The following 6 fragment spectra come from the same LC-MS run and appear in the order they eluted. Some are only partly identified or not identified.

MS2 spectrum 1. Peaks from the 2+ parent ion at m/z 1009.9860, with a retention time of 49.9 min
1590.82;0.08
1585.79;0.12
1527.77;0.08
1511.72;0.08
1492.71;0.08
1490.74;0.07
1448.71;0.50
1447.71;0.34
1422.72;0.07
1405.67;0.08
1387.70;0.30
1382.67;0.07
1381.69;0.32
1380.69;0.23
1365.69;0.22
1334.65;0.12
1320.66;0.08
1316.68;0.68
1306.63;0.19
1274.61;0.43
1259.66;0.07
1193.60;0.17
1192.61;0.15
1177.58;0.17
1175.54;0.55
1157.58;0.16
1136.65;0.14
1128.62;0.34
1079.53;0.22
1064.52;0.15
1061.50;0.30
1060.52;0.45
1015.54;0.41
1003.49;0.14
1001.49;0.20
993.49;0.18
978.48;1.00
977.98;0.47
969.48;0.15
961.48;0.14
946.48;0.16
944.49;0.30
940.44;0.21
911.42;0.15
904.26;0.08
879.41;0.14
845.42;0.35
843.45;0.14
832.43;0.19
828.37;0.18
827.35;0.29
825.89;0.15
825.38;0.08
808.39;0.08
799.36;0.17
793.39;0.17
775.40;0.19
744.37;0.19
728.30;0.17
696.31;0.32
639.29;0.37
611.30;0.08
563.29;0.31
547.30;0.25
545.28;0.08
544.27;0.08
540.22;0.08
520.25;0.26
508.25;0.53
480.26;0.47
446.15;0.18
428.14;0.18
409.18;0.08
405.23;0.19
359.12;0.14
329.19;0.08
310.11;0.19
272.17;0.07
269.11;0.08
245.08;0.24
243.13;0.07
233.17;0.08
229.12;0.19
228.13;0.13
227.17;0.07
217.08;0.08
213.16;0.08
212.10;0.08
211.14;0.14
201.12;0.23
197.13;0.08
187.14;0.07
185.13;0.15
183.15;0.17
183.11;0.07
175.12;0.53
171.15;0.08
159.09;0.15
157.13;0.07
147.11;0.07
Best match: VVGDHMGMLATVM(ox)NGLAMR
How sure: more likely than not
Not ruled out: VVGDHMGMLATVMNGLAM(ox)R, less likely
Precursor neutral mass: 2017.957 Da
Annotation (first sequence): 171.15 a2, 175.12 y1, 310.11 GDH internal, 409.18 VGDH internal, 480.26 a5, 508.25 b5, 547.30 y5, 611.30 a6, 639.29 b6, 696.31 b7, 808.39 y7, 827.35 b8, 843.45 y8-CH4SO, 940.44 b9, 944.49 y9-CH4SO, 977.98 precursor-CH4SO(2+), 978.48 precursor-CH4SO(2+) 13C, 1079.53 y10, 1128.62 y11-CH4SO, 1192.61 y11, 1193.60 y11 13C, 1259.66 y12-CH4SO, 1306.63 y12-NH3, 1316.68 y13-CH4SO, 1380.69 y13, 1381.69 y13 13C, 1447.71 y14-CH4SO, 1448.71 y14-CH4SO 13C, 1511.72 y14

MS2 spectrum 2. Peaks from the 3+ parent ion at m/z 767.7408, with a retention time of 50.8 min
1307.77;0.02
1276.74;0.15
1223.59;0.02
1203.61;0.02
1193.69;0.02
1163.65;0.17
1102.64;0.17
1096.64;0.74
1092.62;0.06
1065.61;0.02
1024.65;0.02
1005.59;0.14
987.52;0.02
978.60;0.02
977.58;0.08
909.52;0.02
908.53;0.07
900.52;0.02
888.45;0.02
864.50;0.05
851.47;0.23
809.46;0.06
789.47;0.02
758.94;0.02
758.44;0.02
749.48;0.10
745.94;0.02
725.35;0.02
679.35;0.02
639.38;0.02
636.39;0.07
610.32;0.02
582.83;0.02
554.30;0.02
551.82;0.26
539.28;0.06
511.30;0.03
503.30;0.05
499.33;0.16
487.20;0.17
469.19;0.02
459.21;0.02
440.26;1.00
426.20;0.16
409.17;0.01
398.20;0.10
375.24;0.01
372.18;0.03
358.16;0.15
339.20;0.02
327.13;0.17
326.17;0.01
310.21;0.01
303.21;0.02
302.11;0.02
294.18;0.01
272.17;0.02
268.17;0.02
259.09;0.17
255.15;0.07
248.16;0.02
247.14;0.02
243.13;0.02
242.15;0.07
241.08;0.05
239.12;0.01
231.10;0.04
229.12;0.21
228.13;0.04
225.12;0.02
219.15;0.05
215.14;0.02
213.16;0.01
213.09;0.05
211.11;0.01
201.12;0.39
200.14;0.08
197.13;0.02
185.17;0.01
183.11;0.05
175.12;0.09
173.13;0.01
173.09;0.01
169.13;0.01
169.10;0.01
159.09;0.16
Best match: DLEEIPDNVIADLDIHPVKR
How sure: almost certain
Elemental formula: C101H165N27O34; Calculated mass: 2300.2012 Da; Error: -0.3 ppm; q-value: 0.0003; Precursor neutral mass: 2300.201 Da; Order not fixed by the main ion series: D1-L2, P6-V9, P17-V18
Annotation: 175.12 y1, 201.12 a2, 211.11 b2-H2O, 229.12 b2, 303.21 y2, 327.13 PDN internal, 358.16 b3, 372.18 LEE internal, 426.20 PDNV internal, 459.21 a4, 469.19 b4-H2O, 487.20 b4, 499.33 y4, 539.28 PDNVI internal, 610.32 PDNVIA internal, 636.39 y5, 749.48 y6, 851.47 y15(2+), 864.50 y7, 977.58 y8, 1092.62 y9, 1163.65 y10, 1276.74 y11
Another precursor seems to contribute: FVWPPVIAALHER (2+, m/z 767.93): 247.14 b2, 554.30 y4, 809.46 y7, 908.53 y8, 1005.59 y9, 1102.64 y10

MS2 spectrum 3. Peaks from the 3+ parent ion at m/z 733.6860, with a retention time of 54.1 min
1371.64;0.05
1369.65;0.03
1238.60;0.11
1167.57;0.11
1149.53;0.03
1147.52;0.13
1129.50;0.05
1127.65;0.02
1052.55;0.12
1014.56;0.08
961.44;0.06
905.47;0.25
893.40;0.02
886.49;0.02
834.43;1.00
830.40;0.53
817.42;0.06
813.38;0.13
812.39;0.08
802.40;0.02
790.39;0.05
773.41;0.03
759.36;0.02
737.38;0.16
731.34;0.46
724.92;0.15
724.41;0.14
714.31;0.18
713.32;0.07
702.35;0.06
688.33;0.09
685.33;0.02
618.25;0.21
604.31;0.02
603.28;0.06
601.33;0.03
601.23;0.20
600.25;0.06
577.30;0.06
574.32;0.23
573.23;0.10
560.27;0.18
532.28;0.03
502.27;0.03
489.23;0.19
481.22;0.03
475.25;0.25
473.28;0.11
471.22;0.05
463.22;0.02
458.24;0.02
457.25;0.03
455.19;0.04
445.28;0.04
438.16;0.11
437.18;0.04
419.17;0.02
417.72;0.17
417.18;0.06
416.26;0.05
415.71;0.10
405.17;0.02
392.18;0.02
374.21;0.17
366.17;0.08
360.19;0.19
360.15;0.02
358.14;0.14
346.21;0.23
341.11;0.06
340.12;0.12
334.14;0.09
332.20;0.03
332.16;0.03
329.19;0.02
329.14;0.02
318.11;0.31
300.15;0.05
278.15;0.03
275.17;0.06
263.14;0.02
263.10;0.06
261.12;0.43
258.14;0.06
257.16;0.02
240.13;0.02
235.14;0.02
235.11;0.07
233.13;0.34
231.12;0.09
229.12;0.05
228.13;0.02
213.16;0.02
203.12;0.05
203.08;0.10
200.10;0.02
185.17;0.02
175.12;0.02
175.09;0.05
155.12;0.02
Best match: QGGDPYLVMADFAPYVEAQK
How sure: almost certain
Elemental formula: C100H147N23O31S; Calculated mass: 2198.0354 Da; Error: +0.3 ppm; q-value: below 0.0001; Precursor neutral mass: 2198.036 Da; Order not fixed by the main ion series: Q1-D4, Q19-K20
Annotation: 175.09 MA-CO internal, 185.17 LV-CO internal, 200.10 AQ internal, 203.08 MA internal, 203.12 VM-CO internal, 213.16 LV internal, 229.12 VE internal, 231.12 VM internal, 233.13 PY-CO internal, 235.11 DF-CO internal, 235.14 YV-CO internal, 257.16 y2-H2O, 258.14 y2-NH3, 261.12 PY internal, 263.10 DF internal, 263.14 YV internal, 275.17 y2, 300.15 VEA internal, 318.11 MAD internal, 329.14 EAQ internal, 332.16 APY internal, 334.14 ADF internal, 340.12 b4-H2O, 341.11 b4-NH3, 346.21 y3, 358.14 b4, 360.19 y6-H2O(2+), 374.21 PYL internal, 392.18 YVE internal, 405.17 ADFA internal, 417.18 VMAD internal, 417.72 y7(2+), 437.18 b5-H2O, 438.16 b5-NH3, 455.19 b5, 463.22 YVEA internal, 473.28 PYLV internal, 475.25 y4, 489.23 DPYL internal, 560.27 PYVEA internal, 574.32 y5, 600.25 b6-H2O, 601.23 b6-NH3, 618.25 b6, 685.33 y12(2+), 688.33 PYVEAQ internal, 713.32 b7-H2O, 714.31 b7-NH3, 731.34 b7, 737.38 y6, 802.40 a8, 812.39 b8-H2O, 813.38 b8-NH3, 830.40 b8, 834.43 y7, 905.47 y8, 961.44 b9, 1052.55 y9, 1129.50 b11-H2O, 1147.52 b11, 1167.57 y10, 1238.60 y11, 1369.65 y12

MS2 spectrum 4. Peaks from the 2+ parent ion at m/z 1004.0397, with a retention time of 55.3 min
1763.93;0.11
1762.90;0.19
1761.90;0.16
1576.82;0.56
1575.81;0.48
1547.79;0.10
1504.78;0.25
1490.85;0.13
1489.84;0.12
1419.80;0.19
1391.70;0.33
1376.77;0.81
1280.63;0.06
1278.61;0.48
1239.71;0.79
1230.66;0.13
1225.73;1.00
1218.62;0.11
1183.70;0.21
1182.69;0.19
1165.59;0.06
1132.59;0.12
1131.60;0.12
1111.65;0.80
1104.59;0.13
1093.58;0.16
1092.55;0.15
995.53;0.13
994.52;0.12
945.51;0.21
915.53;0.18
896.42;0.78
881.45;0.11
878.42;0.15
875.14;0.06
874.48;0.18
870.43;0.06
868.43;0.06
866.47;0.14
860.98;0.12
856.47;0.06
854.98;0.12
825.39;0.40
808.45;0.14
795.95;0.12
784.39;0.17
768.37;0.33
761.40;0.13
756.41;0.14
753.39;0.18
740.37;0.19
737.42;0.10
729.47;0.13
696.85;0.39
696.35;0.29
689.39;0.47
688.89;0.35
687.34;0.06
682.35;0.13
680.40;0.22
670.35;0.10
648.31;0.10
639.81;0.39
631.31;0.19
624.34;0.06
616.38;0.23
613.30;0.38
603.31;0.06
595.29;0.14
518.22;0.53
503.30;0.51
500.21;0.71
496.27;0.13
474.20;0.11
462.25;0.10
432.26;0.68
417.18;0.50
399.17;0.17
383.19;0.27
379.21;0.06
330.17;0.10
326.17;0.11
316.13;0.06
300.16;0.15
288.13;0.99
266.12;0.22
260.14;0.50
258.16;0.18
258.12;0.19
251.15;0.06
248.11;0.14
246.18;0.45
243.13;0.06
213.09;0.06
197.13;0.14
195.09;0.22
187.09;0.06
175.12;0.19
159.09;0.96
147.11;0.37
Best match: TWETIHGAPVGELLAWVK
How sure: almost certain
Elemental formula: C95H143N23O25; Calculated mass: 2006.0625 Da; Error: +1.1 ppm; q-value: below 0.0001; Precursor neutral mass: 2006.065 Da; Order not fixed by the main ion series: T1-W2, P9-V10, G11-E12
Annotation: 147.11 y1, 159.09 W immonium, 195.09 HG internal, 197.13 PV internal, 243.13 EL internal, 246.18 y2, 251.15 IH internal, 258.12 AW internal, 260.14 a2, 266.12 HGA internal, 288.13 b2, 300.16 GEL internal, 316.13 WE internal, 379.21 IHGA internal, 383.19 PVGE internal, 399.17 b3-H2O, 417.18 b3, 432.26 y3, 496.27 PVGEL internal, 500.21 b4-H2O, 503.30 y4, 518.22 b4, 603.31 a5, 613.30 b5-H2O, 616.38 y5, 631.31 b5, 639.81 b12(2+), 687.34 b13-H2O(2+), 688.89 y13(2+), 689.39 y13(2+) 13C, 696.35 b13(2+), 696.85 b13(2+) 13C, 729.47 y6, 740.37 a6, 768.37 b6, 795.95 y15(2+), 825.39 b7, 868.43 a8, 878.42 b8-H2O, 881.45 b16(2+), 896.42 b8, 915.53 y8, 995.53 precursor-NH3(2+), 1092.55 b10, 1111.65 y10, 1182.69 y11, 1183.70 y11 13C, 1239.71 y12, 1278.61 b12, 1376.77 y13, 1391.70 b13, 1489.84 y14, 1490.85 y14 13C, 1504.78 b14, 1575.81 b15, 1576.82 b15 13C, 1761.90 b16, 1762.90 b16 13C

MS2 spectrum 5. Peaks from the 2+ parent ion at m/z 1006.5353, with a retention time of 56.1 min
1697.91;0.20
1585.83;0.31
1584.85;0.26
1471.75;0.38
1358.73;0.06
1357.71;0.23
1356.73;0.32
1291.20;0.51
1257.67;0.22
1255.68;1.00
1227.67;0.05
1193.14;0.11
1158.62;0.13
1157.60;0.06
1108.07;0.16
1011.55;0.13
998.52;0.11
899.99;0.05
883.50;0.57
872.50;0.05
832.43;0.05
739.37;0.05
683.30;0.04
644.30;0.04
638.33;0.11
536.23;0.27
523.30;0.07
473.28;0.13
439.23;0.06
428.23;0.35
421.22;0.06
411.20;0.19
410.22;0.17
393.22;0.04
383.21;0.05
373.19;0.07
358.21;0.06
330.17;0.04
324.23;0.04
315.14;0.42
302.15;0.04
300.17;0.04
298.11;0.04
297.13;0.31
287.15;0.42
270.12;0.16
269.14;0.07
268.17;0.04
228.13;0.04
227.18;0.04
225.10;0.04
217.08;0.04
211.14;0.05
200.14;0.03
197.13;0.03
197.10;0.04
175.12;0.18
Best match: QWIIDTPFQPALENAIR
How sure: almost certain
Elemental formula: C93H142N24O26; Calculated mass: 2011.0527 Da; Error: +1.7 ppm; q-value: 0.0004; Precursor neutral mass: 2011.056 Da; Order not fixed by the main ion series: Q1-W2, P10-E13, N14-I16
Annotation: 175.12 y1, 217.08 DT internal, 227.18 II internal, 287.15 a2, 297.13 b2-H2O, 298.11 b2-NH3, 300.17 WI internal, 315.14 b2, 330.17 IDT internal, 373.19 PFQ internal, 410.22 b3-H2O, 411.20 b3-NH3, 428.23 b3, 473.28 y4, 523.30 b4-H2O, 638.33 b5-H2O, 739.37 b6-H2O, 883.50 y8, 1011.55 y9, 1158.62 y10, 1255.68 y11, 1356.73 y12, 1471.75 y13, 1584.85 y14, 1697.91 y15

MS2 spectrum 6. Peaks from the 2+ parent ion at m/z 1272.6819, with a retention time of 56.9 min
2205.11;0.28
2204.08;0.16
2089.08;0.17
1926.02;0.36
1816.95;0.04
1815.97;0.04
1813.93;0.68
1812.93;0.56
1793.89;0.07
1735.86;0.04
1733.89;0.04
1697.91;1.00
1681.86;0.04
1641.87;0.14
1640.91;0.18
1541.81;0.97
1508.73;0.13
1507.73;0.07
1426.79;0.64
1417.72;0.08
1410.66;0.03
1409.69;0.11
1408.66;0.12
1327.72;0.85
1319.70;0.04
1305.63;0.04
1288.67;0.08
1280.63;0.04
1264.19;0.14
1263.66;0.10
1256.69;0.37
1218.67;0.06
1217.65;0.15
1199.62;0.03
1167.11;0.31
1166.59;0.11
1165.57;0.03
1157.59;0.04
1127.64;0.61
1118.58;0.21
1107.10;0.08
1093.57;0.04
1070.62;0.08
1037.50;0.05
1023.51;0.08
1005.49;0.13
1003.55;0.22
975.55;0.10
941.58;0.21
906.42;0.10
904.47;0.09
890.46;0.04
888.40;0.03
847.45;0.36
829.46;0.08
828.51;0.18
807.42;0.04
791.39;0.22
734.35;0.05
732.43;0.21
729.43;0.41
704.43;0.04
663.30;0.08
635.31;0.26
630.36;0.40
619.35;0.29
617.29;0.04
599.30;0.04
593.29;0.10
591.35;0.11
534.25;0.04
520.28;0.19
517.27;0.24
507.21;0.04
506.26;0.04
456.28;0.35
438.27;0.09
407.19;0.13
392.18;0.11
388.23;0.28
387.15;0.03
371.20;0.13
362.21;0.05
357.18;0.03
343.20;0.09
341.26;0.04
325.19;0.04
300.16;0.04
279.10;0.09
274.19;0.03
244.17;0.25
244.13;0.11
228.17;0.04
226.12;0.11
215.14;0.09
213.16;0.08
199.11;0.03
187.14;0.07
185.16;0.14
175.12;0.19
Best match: LVKDYLDGVDVAEGELVVLENVR
How sure: almost certain
Elemental formula: C113H186N28O38; Calculated mass: 2543.3483 Da; Error: +0.4 ppm; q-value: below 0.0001; Precursor neutral mass: 2543.349 Da; Order not fixed by the main ion series: L1-V2
Annotation: 175.12 y1, 185.16 a2, 213.16 b2, 228.17 VK internal, 244.13 KD internal, 274.19 y2, 279.10 DY internal, 300.16 VAE internal, 341.26 b3, 343.20 VKD internal, 357.18 LEN internal, 371.20 y3-NH3, 387.15 DGVD internal, 388.23 y3, 392.18 DYL internal, 407.19 KDY internal, 438.27 b4-H2O, 456.28 b4, 506.26 VKDY internal, 507.21 DYLD internal, 517.27 y4, 520.28 KDYL internal, 591.35 a5, 619.35 b5, 630.36 y5, 704.43 a6, 729.43 y6, 732.43 b6, 828.51 y7, 847.45 b7, 904.47 b8, 941.58 y8, 975.55 a9, 1003.55 b9, 1070.62 y9, 1118.58 b10, 1127.64 y10, 1157.59 y21-H2O(2+), 1166.59 y21(2+), 1199.62 b11-H2O, 1217.65 b11, 1256.69 y11, 1263.66 precursor-H2O(2+), 1288.67 b12, 1327.72 y12, 1417.72 b13, 1426.79 y13, 1541.81 y14, 1640.91 y15, 1697.91 y16, 1812.93 y17, 1813.93 y17 13C, 1926.02 y18, 2089.08 y19, 2204.08 y20

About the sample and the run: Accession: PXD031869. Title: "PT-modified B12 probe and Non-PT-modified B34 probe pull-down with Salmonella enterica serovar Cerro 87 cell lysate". Taxon: Salmonella enterica subsp. enterica serovar Cerro. Recorded for this sample: strain: Cerro 87; material: cell lysate pull-down; medium: LB; treatment: PT-modified DNA probe B12 pull-down. Cleaved with trypsin. Instrument for these spectra: Q Exactive.